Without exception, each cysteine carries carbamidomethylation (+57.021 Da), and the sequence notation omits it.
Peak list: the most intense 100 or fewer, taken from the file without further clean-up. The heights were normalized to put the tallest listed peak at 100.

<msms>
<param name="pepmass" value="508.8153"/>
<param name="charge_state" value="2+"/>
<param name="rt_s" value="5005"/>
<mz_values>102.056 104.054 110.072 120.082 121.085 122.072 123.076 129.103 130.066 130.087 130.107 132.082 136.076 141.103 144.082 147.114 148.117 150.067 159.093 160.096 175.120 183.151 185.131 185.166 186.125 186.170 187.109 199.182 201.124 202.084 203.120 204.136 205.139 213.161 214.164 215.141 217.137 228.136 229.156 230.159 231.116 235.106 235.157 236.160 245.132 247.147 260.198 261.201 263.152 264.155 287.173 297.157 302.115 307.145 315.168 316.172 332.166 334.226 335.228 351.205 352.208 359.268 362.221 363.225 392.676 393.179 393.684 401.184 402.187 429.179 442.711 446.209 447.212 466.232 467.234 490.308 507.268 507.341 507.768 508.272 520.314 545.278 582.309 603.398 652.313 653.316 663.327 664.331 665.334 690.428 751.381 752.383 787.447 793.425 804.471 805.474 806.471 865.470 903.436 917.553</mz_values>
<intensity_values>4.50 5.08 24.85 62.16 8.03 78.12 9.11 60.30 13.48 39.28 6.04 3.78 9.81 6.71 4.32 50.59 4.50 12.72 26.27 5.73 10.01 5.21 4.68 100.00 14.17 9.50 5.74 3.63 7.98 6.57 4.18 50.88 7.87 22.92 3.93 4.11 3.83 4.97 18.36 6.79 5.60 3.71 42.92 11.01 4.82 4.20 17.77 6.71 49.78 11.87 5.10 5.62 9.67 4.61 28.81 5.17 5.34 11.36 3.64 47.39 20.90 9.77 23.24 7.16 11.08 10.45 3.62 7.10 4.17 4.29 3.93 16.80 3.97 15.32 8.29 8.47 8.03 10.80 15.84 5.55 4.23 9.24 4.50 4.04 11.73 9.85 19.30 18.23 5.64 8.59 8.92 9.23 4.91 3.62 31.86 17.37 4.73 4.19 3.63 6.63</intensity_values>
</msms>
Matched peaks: 147.114 is y1+ +K | 260.198 is y2+ +L | 359.268 is y3+ +V | 490.308 is y4+ +M | 603.398 is y5+ +L | 690.428 is y6+ +S | 804.471 is y7+ +N | 917.553 is y8+ +I | 213.161 is b2+ +VI | 129.103 is y1-H2O+ | 130.087 is y1-NH3+ | 787.447 is y7-NH3+ | 185.166 is a2+ | 297.157 is int. INS-H2O | 315.168 is int. INS | 332.166 is int. SLM | 446.209 is int. NSLM | 104.054 is M immonium | 130.107 is y1-H2O+ iso1 | 148.117 is y1+ iso1 | 186.170 is a2+ iso1 | 214.164 is b2+ iso1 | 261.201 is y2+ iso1 | 316.172 is int. INS iso1 | 447.212 is int. NSLM iso1 | 805.474 is y7+ iso1 | 806.471 is y7+ iso2
Likeliest peptide: VINSLMVLK - 0.99
Mods: none
Chemical formula: C46H85N11O12S
Calculated mass: 1015.6100 Da
Error: +6.0 ppm
Cleavages seen: 8 of 8
Organism: Candida albicans
Measured neutral mass: 1015.616 Da
Order taken from the database: none

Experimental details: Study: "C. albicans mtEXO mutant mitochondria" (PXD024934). Source species: Candida albicans. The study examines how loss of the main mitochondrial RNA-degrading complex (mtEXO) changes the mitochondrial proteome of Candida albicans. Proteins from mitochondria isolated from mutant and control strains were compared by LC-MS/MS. The sample: material: isolated mitochondria; extract: FASP trypsin digest. The enzyme used for digestion was trypsin. Precursors were fragmented using HCD; instrument: LTQ Orbitrap Elite.